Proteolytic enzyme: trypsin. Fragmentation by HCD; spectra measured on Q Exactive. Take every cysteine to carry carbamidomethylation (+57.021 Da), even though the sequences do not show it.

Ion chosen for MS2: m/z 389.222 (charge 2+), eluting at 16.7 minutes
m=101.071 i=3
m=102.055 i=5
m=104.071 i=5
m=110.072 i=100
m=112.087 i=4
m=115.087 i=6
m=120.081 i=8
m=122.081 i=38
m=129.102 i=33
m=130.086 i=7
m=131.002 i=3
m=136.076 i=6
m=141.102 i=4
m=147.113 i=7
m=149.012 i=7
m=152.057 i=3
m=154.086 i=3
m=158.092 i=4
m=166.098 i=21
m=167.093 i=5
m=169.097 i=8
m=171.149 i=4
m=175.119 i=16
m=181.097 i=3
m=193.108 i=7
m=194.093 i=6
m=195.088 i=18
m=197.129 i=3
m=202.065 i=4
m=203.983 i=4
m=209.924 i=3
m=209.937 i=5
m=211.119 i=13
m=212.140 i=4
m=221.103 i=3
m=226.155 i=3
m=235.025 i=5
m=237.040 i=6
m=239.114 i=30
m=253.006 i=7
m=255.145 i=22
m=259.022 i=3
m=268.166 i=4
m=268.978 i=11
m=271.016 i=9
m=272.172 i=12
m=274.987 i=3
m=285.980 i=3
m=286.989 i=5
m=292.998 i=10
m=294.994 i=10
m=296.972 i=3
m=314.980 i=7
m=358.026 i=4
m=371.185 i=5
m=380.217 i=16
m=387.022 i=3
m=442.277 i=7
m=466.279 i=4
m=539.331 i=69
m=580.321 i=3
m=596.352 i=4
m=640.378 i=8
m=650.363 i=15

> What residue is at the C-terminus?
Residue: arginine (R).

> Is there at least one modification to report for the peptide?
No, there is none to report.

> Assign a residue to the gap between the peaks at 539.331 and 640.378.
It works out to 101.047, which fits threonine (T) (residue mass 101.048).

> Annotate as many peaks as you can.
175.119 is y1 +R, 272.172 is y2 +P, 442.277 is y4 +AV, 539.331 is y5 +P, 640.378 is y6 +T, 239.114 is b2 +HT, 158.092 is y1-NH3, 255.145 is y2-NH3, 221.103 is b2-H2O, 211.119 is a2, 380.217 is precursor-H2O++, 141.102 is int. PA-CO, 169.097 is int. PA, 197.129 is int. VP, 268.166 is int. PAV, 110.072 is immonium H, 112.087 is immonium R-NH3

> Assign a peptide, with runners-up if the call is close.
HTPAVPR
Match confidence: 98%

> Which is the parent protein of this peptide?
LEM domain-containing protein (BOX15_Mlig006813g1, A0A267EUI1), residues 132 to 138 (other genes whose proteins hold it: 2).

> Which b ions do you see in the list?
b2.